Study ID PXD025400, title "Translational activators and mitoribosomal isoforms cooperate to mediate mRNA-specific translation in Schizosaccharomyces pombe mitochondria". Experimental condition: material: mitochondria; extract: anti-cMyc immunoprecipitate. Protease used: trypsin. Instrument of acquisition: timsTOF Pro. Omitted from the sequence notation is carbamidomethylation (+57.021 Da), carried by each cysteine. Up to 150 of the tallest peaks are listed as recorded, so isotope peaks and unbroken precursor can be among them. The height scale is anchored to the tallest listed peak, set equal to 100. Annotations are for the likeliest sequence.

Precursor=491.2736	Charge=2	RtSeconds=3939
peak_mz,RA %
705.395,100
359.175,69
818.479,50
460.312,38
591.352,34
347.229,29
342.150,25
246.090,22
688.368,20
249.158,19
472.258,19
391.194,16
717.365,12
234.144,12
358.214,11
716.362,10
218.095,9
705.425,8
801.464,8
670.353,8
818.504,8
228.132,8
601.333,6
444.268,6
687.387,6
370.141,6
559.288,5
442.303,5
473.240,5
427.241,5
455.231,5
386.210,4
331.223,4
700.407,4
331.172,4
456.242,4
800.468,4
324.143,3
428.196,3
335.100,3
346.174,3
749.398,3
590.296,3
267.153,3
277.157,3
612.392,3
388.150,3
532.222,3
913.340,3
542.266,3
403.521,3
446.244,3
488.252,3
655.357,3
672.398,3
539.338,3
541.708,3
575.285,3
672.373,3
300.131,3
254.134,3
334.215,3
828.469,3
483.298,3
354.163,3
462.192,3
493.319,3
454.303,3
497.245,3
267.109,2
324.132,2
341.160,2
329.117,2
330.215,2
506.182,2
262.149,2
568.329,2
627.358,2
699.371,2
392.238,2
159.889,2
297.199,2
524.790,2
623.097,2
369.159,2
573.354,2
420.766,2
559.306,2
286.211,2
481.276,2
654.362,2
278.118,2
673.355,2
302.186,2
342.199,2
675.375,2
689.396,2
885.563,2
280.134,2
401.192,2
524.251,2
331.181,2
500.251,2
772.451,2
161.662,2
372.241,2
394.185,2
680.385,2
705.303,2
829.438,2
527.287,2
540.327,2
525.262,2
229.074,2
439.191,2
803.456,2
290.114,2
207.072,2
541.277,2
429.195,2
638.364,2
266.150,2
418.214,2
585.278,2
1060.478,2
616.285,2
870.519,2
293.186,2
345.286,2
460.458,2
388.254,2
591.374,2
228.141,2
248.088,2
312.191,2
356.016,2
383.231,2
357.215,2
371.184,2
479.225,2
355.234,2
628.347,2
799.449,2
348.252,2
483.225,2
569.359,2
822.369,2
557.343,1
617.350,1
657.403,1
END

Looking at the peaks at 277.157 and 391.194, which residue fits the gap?
The residue matching the gap of 114.037 is asparagine (N), residue mass 114.043.

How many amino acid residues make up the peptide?
It has 8 residues.

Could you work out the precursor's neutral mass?
Neutral mass = 2 × (m/z − 1.00728) = 980.533 Da.

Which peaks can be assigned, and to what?
int. NM-CO = 218.095; int. LN = 228.132; y2 = 234.144; int. NM = 246.090; a2 = 249.158; b2 = 277.157; y3 = 347.229; int. MLL = 358.214; int. LNM = 359.175; b3 = 391.194; y4-H2O = 442.303; y4 = 460.312; int. LNML = 472.258; y5 = 591.352; y6-H2O = 687.387; y6-NH3 = 688.368; y6 = 705.395; y7-H2O = 800.468; y7 = 818.479

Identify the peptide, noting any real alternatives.
1. YLNMLLSK, 99%

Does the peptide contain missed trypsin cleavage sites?
The peptide contains none.

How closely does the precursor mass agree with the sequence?
The error is -3.9 ppm relative to the theoretical m/z of 491.2755.

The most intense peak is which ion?
Identity of m/z 705.395: y6 - the last 6 residues (NMLLSK), charge 1+.